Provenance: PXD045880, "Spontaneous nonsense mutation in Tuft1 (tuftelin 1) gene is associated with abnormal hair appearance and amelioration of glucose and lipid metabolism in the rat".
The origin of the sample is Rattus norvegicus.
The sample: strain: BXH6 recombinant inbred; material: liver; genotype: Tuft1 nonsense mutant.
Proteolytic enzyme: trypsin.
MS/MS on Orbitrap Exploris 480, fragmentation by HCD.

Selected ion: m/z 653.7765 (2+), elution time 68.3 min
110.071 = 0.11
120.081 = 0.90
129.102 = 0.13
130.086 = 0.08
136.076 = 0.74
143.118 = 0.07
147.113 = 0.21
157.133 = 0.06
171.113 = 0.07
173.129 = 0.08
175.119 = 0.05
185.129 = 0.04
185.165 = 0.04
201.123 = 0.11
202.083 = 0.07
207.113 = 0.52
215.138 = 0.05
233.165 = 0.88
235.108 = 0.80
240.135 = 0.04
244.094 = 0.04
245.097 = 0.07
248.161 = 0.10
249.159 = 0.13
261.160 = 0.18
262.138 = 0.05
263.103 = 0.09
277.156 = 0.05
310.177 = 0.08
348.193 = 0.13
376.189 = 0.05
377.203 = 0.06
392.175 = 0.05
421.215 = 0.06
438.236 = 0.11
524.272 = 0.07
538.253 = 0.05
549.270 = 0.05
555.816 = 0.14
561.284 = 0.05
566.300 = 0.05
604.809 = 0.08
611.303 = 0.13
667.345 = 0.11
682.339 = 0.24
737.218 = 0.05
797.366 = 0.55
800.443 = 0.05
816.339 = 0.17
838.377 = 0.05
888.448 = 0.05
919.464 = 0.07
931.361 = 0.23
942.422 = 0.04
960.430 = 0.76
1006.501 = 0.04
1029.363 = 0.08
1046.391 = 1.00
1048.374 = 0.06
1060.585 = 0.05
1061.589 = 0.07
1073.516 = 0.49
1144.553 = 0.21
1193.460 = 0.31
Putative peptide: LFDDC(+45.99)TQQYK
Certainty: 0.99
Mods: methylthio (MMTS) blocking on C5
Formula: C56H83N13O19S2
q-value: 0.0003
Source protein: Serine/threonine-protein phosphatase 2A 56 kDa regulatory subunit (Ppp2r5d, A0A8I6A6K6)
Location: 549-558
Species: Rattus norvegicus
Fragment matches:
110.071 = 0.11 = ?
120.081 = 0.90 = imm F
129.102 = 0.13 = y1-H2O
130.086 = 0.08 = y1-NH3
136.076 = 0.74 = imm Y
143.118 = 0.07 = ?
147.113 = 0.21 = y1
157.133 = 0.06 = ?
171.113 = 0.07 = ?
173.129 = 0.08 = ?
175.119 = 0.05 = ?
185.129 = 0.04 = ?
185.165 = 0.04 = ?
201.123 = 0.11 = ?
202.083 = 0.07 = ?
207.113 = 0.52 = ?
215.138 = 0.05 = ?
233.165 = 0.88 = a2
235.108 = 0.80 = ?
240.135 = 0.04 = ?
244.094 = 0.04 = ?
245.097 = 0.07 = ?
248.161 = 0.10 = ?
249.159 = 0.13 = ?
261.160 = 0.18 = b2
262.138 = 0.05 = ?
263.103 = 0.09 = int(FD)
277.156 = 0.05 = ?
310.177 = 0.08 = y2
348.193 = 0.13 = a3
376.189 = 0.05 = b3
377.203 = 0.06 = ?
392.175 = 0.05 = ?
421.215 = 0.06 = y3-NH3
438.236 = 0.11 = y3
524.272 = 0.07 = ?
538.253 = 0.05 = ?
549.270 = 0.05 = y4-NH3
555.816 = 0.14 = ?
561.284 = 0.05 = ?
566.300 = 0.05 = y4
604.809 = 0.08 = ?
611.303 = 0.13 = ?
667.345 = 0.11 = y5
682.339 = 0.24 = ?
737.218 = 0.05 = ?
797.366 = 0.55 = ?
800.443 = 0.05 = ?
816.339 = 0.17 = y6
838.377 = 0.05 = ?
888.448 = 0.05 = ?
919.464 = 0.07 = ?
931.361 = 0.23 = y7
942.422 = 0.04 = ?
960.430 = 0.76 = ?
1006.501 = 0.04 = ?
1029.363 = 0.08 = y8-NH3
1046.391 = 1.00 = y8
1048.374 = 0.06 = ?
1060.585 = 0.05 = ?
1061.589 = 0.07 = ?
1073.516 = 0.49 = ?
1144.553 = 0.21 = ?
1193.460 = 0.31 = y9
Another precursor seems to contribute: YALYDASFETK, charge 2, m/z 654.31; its peaks: 235.108 (b2); 248.161 (y2); 377.203 (y3); 524.272 (y4); 611.303 (y5); 682.339 (y6); 797.366 (y7); 960.430 (y8); 1073.516 (y9); 1144.553 (y10)